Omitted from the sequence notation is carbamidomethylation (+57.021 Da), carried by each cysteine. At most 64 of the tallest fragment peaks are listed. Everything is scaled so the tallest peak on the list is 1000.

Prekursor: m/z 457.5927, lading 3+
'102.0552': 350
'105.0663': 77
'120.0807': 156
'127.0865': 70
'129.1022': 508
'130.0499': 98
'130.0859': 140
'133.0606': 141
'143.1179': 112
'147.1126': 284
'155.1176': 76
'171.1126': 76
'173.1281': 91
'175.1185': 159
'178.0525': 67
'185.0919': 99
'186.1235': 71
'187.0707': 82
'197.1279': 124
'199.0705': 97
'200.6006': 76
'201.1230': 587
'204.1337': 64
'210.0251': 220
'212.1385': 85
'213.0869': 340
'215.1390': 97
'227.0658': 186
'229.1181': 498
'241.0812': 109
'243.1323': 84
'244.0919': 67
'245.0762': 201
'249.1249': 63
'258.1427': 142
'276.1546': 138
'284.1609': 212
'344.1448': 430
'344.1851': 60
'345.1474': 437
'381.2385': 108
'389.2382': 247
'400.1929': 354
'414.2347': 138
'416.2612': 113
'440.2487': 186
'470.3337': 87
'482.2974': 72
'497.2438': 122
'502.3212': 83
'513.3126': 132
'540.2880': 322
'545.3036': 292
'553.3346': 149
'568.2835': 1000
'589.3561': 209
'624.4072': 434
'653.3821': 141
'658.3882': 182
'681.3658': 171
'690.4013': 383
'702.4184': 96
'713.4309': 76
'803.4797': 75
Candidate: QRDPAITSILEK, probability 0.98
Mods: none
Elemental formula: C59H103N17O20
Calculated monoisotopic mass: 1369.7565 Da
Precursor error: -0.2 ppm
Intensity explained: 38%
Species: Homo sapiens
Neutral mass: 1369.756 Da
Stretches of unproven order: Q1-D3
Fragment ions: E immonium 102.0552 | y1-H2O+ 129.1022 | y1-NH3+ 130.0859 | y1+ 147.1126 | b3++ 200.6006 | b4++ 249.1249 | y2-H2O+ 258.1427 | y2+ 276.1546 | y3+ 389.2382 | b3+ 400.1929 | b4+ 497.2438 | y4+ 502.3212 | a5+ 540.2880 | b5+ 568.2835 | y5+ 589.3561 | b6+ 681.3658 | y6+ 690.4013 | y7+ 803.4797

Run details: Sample species: Homo sapiens. Recorded for this sample: material: eccrine sweat; clinical group: healthy. The sample was digested using trypsin. Spectrometer: Q Exactive Plus. The software merged each recognised isotope cluster into one peak at charge 1.